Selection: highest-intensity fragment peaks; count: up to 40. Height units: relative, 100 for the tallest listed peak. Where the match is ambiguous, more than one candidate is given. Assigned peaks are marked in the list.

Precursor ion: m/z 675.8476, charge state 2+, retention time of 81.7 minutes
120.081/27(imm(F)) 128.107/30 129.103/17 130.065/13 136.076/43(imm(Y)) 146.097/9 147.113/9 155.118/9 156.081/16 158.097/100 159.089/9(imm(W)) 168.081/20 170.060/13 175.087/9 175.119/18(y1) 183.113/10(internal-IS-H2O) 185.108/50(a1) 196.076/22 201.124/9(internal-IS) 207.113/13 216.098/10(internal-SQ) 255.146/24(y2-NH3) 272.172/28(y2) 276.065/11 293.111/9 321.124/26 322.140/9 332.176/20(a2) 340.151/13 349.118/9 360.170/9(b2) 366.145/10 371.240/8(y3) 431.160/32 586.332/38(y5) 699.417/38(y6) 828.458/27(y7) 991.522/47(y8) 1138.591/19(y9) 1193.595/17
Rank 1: [Delta:H(2)C(2)]-WFYEISQVPR [0.80]

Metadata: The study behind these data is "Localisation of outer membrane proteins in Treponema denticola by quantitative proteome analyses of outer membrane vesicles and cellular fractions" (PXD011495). Species sampled: Treponema denticola ATCC 35405. Conditions of this sample: strain: ATCC 35405. The proteins were cleaved with trypsin. Precursors were fragmented using HCD; instrument: Q Exactive.